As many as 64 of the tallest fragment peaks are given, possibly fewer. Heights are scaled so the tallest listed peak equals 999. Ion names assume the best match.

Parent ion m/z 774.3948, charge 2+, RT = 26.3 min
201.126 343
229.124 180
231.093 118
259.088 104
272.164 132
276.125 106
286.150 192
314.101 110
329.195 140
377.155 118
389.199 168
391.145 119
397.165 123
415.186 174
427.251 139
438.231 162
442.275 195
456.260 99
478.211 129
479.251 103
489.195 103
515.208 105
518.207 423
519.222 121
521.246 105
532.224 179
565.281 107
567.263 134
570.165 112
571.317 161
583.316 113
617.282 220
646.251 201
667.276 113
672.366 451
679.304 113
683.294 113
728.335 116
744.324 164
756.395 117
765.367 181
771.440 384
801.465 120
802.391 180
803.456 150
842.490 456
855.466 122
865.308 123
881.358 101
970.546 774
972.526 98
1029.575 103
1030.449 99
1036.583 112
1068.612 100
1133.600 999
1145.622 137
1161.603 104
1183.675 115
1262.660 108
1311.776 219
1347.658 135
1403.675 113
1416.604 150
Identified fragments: y2 +RP at 272.164, y3 +G at 329.195, y4 +L at 442.275, y5 +E at 571.317, y6 +T at 672.366, y7 +V at 771.440, y8 +A at 842.490, y9 +Q at 970.546, y10 +Y at 1133.600, y11 +E at 1262.660, b2 +DL at 229.124, b3 +G at 286.150, b4 +E at 415.186, b4-H2O at 397.165, a2 at 201.126, p-H2O^2 at 765.367, ELGR internal at 456.260
Rank 1: DLGEYQAVTELGRP
How sure: 99%
Molecular formula: C67H106N18O24
Calculated mass: 1546.7627 Da
Share of listed intensity explained: 45%
Bond coverage: 11 of 13
Source protein: HLA class II histocompatibility antigen, DR beta 4 chain (HLA-DRB4, P13762)

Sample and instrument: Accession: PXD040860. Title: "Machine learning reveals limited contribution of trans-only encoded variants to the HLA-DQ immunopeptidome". The biological source of the sample is Homo sapiens. Sample details: run type: fraction series; strain: IHW09075; material: HLA-homozygous B lymphoblastoid cells; medium: RPMI with 15% fetal bovine serum and sodium pyruvate; extract: HLA-DQ-bound peptides (SPVL3 antibody affinity eluate); fraction: RP-HPLC fraction 21. The peptides under study were measured in the absence of a protease digestion step. The peptides were measured on TripleTOF 5600.